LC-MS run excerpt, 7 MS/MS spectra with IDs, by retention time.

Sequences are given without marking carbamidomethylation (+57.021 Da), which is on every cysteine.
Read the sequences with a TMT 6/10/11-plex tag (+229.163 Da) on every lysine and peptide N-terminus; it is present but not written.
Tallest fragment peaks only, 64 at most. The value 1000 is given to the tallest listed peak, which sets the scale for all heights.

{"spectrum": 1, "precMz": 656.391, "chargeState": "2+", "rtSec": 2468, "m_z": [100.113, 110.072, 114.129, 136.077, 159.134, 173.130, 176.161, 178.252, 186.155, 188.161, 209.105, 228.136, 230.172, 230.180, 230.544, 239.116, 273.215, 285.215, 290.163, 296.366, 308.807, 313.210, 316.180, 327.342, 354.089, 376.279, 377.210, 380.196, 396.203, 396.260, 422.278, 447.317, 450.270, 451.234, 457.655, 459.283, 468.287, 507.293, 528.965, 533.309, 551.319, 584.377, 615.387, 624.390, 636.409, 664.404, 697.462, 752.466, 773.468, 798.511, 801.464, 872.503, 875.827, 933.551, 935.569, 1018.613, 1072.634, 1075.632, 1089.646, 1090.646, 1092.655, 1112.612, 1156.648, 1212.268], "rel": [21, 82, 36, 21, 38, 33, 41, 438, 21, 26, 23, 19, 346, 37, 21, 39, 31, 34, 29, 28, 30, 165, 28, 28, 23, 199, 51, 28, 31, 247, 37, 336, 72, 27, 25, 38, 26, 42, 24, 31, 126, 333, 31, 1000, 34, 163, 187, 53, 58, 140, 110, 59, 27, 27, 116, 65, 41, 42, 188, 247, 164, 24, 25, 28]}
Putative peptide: M(+15.99)HTIHAK [0.99]
Modifications: oxidation on M1 | Theoretical neutral mass: 1310.7535 Da | Explained intensity: 55% | Species: Desulfitobacterium hafniense | Measured neutral mass: 1310.767 Da
Peak annotations:
ion	m/z
imm(H)	110.072
whole tag	230.172
y1	376.279
b1	377.210
y2	447.317
b2-CH4SO	450.270
y6-H2O++	459.283
y6++	468.287
b3-CH4SO	551.319
y3	584.377
precursor-CH4SO++	624.390
b4-CH4SO	664.404
y4	697.462
y5	798.511
b5-CH4SO	801.464
b6-CH4SO	872.503
y6	935.569

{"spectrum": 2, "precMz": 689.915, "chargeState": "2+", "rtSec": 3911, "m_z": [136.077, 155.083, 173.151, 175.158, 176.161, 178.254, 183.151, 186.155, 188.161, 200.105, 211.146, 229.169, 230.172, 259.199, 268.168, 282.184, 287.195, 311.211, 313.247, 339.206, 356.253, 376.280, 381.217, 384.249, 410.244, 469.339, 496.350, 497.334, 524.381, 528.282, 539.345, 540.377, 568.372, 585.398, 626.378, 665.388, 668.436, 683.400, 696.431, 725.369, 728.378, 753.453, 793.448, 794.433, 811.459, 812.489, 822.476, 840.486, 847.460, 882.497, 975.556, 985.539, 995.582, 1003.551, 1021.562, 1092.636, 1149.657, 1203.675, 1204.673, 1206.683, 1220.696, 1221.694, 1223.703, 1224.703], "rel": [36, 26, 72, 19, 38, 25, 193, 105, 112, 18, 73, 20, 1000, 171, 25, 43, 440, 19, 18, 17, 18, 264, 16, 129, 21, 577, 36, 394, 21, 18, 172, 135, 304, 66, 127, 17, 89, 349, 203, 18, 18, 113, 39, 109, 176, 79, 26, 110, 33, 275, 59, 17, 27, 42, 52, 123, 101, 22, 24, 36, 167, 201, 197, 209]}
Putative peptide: GPIAQGSYK [0.99]
Modifications: only the fixed ones | Theoretical neutral mass: 1377.8022 Da | Explained intensity: 77% | Species: Desulfitobacterium hafniense | Measured neutral mass: 1377.815 Da
Peak annotations:
ion	m/z
imm(Y)	136.077
internal PI-CO	183.151
internal AQ	200.105
internal PI	211.146
whole tag	230.172
a1	259.199
internal PIA	282.184
b1	287.195
a2	356.253
y1	376.280
b2	384.249
internal PIAQ	410.244
a3	469.339
b3	497.334
y2	539.345
a4	540.377
b4	568.372
y3	626.378
y4-H2O	665.388
a5	668.436
y4	683.400
b5	696.431
b6	753.453
y5-H2O	793.448
y5-NH3	794.433
y5	811.459
a7	812.489
b7-H2O	822.476
b7	840.486
y6	882.497
a8	975.556
b8-H2O	985.539
y7	995.582
b8	1003.551
y8	1092.636

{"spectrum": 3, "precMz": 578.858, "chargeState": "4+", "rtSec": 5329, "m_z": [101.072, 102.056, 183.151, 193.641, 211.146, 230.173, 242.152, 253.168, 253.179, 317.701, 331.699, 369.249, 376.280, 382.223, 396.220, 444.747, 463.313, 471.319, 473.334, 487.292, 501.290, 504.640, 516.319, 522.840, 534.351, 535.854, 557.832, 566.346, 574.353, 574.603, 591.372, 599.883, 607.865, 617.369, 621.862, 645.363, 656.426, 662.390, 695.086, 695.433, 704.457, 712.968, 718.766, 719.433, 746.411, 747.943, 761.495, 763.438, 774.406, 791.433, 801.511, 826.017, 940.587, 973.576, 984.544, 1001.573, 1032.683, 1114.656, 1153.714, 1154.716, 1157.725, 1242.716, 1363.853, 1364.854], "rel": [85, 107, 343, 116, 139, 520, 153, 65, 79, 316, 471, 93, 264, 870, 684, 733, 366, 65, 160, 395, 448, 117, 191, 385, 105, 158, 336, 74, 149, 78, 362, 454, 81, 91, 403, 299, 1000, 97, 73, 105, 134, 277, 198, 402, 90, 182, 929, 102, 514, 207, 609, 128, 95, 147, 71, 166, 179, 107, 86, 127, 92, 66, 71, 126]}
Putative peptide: RFEEPILQIRPLQSK [0.99]
Modifications: only the fixed ones | Theoretical neutral mass: 2311.3782 Da | Explained intensity: 74% | Species: Desulfitobacterium hafniense | Measured neutral mass: 2311.403 Da
Peak annotations:
ion	m/z
imm(Q)	101.072
imm(E)	102.056
internal PI-CO	183.151
b1++	193.641
internal PI	211.146
whole tag	230.173
internal LQ	242.152
b3++	331.699
y1	376.280
b4++	396.220
b5++	444.747
y2	463.313
b6++	501.290
b10+++	504.640
b2-NH3	516.319
y7++	535.854
b7++	557.832
precursor-H2O++++	574.353
precursor-NH3++++	574.603
y3	591.372
y8++	599.883
b13+++	617.369
b8++	621.862
b3-NH3	645.363
y9++	656.426
b3	662.390
y4	704.457
y10++	712.968
b10-NH3++	747.943
y11++	761.495
a4	763.438
b4-NH3	774.406
b4	791.433
y5	801.511
y12++	826.017
y6-NH3	940.587
a6	973.576
b6-NH3	984.544
b6	1001.573
b7	1114.656
b8	1242.716

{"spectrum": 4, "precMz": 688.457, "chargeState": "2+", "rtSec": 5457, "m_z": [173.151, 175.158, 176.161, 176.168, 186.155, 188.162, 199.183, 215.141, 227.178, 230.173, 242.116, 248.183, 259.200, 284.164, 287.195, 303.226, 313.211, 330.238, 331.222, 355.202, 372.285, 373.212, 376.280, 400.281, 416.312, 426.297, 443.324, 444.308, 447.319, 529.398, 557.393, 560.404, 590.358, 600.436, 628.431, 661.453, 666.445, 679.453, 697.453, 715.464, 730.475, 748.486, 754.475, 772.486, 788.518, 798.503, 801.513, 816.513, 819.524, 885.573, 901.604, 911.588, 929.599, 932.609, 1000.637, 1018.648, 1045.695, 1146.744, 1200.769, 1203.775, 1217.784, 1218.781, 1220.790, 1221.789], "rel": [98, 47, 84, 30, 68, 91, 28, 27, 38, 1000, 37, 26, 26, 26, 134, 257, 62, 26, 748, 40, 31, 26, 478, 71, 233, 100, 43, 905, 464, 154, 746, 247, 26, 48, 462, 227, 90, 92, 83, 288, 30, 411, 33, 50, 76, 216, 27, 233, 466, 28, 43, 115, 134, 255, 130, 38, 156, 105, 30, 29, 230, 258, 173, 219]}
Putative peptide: TLLASTLAK [0.99]
Modifications: only the fixed ones | Theoretical neutral mass: 1374.8852 Da | Explained intensity: 80% | Species: Desulfitobacterium hafniense | Measured neutral mass: 1374.899 Da
Peak annotations:
ion	m/z
internal LL-CO	199.183
internal TL	215.141
internal LL	227.178
whole tag	230.173
a1	303.226
b1	331.222
internal LAST	373.212
y1	376.280
a2	416.312
b2-H2O	426.297
b2	444.308
y2	447.319
a3	529.398
b3	557.393
y3	560.404
a4	600.436
b4	628.431
y4	661.453
precursor-H2O++	679.453
b5-H2O	697.453
b5	715.464
y5-H2O	730.475
y5	748.486
a6	788.518
b6-H2O	798.503
y6-H2O	801.513
b6	816.513
y6	819.524
a7	901.604
b7-H2O	911.588
b7	929.599
y7	932.609
b8	1000.637
y8	1045.695

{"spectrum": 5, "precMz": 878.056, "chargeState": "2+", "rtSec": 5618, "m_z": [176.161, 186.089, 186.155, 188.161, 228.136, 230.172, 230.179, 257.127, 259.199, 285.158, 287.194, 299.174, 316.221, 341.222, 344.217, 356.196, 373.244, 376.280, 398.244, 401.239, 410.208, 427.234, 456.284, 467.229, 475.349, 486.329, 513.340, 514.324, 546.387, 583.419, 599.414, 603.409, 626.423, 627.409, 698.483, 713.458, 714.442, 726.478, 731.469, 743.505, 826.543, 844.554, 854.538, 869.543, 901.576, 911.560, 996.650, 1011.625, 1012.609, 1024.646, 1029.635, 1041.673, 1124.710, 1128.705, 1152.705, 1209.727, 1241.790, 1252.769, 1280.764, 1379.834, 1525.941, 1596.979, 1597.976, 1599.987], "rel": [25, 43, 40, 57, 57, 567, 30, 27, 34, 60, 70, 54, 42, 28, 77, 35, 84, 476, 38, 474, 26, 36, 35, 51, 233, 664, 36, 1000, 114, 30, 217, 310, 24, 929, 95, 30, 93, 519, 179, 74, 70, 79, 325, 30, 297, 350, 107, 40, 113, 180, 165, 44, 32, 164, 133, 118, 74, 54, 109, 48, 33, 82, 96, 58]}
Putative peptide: GGGIIVQGLQGAVK [0.99]
Modifications: only the fixed ones | Theoretical neutral mass: 1754.0820 Da | Explained intensity: 92% | Species: Desulfitobacterium hafniense | Measured neutral mass: 1754.097 Da
Peak annotations:
ion	m/z
internal QG	186.089
internal VQ	228.136
whole tag	230.172
internal QGA	257.127
a1	259.199
internal VQG	285.158
b1	287.194
internal QGL	299.174
a2	316.221
internal IVQ	341.222
b2	344.217
internal GLQG	356.196
a3	373.244
y1	376.280
internal IVQG	398.244
b3	401.239
internal QGLQ	427.234
y2	475.349
a4	486.329
b4	514.324
y3	546.387
a5	599.414
y4	603.409
b5	627.409
a6	698.483
y5-NH3	714.442
b6	726.478
y5	731.469
a7	826.543
y6	844.554
b7	854.538
precursor-NH3++	869.543
y7	901.576
b8	911.560
a9	996.650
y8-NH3	1012.609
b9	1024.646
y8	1029.635
a10	1124.710
y9	1128.705
b10	1152.705
b11	1209.727
y10	1241.790
a12	1252.769
b12	1280.764
b13	1379.834

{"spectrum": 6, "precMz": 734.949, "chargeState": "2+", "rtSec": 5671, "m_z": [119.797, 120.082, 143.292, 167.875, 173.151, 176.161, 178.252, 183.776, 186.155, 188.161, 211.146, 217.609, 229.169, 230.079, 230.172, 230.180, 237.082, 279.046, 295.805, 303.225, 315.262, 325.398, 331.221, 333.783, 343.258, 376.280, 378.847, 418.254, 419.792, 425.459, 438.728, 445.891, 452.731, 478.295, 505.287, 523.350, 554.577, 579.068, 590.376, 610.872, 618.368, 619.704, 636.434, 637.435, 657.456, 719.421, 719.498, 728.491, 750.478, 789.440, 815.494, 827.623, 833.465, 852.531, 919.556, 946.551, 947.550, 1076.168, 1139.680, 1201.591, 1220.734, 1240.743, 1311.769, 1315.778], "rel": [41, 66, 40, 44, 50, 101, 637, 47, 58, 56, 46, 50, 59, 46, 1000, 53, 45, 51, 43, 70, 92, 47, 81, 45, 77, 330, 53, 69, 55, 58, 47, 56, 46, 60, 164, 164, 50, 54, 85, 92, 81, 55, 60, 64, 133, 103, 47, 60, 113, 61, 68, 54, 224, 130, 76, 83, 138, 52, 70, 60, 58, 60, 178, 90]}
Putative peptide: TSSLTNIFK [0.99]
Modifications: only the fixed ones | Theoretical neutral mass: 1467.8703 Da | Explained intensity: 42% | Species: Desulfitobacterium hafniense | Measured neutral mass: 1467.883 Da
Peak annotations:
ion	m/z
imm(F)	120.082
whole tag	230.172
a1	303.225
b1	331.221
y1	376.280
b2	418.254
b3	505.287
y2	523.350
a4	590.376
b4	618.368
y3	636.434
b5	719.421
y4	750.478
b6	833.465
b7	946.551

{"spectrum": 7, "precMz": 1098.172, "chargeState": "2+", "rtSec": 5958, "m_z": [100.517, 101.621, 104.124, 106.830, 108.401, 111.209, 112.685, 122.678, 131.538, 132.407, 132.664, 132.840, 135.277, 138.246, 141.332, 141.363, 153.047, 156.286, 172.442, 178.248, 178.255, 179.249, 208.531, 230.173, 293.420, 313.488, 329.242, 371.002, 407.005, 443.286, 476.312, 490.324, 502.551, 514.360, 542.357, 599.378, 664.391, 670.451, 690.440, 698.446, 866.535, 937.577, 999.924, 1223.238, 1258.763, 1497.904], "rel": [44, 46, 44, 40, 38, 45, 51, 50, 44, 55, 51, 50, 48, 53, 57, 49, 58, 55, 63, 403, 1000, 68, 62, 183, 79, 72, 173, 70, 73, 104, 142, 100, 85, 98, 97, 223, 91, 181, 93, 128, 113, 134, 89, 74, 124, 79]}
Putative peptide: VGGVGVPAAPSITAVTVNK [0.99]
Modifications: only the fixed ones | Theoretical neutral mass: 2194.3091 Da | Explained intensity: 36% | Measured neutral mass: 2194.329 Da
Peak annotations:
ion	m/z
whole tag	230.173
b1	329.242
b3	443.286
y2	490.324
a4	514.360
b4	542.357
b5	599.378
a6	670.451
y4	690.440
b6	698.446
b8	866.535
b9	937.577
y10	1258.763
y13	1497.904

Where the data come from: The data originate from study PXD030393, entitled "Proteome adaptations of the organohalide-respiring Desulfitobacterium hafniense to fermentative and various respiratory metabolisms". Sample source (organism): Desulfitobacterium hafniense DCB-2. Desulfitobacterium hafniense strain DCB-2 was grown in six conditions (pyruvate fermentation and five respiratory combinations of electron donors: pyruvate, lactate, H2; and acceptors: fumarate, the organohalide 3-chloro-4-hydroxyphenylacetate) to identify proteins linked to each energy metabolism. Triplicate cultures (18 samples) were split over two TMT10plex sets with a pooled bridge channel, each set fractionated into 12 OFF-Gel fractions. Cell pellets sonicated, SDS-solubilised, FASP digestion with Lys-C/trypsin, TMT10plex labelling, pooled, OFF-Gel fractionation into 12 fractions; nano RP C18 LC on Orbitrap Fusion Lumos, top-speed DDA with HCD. Sample conditions: strain: DCB-2; material: cells; extract: OFF-Gel peptide fraction; fraction: 12. Digestion: trypsin. Fragment spectra were generated by HCD and measured on Orbitrap Fusion Lumos.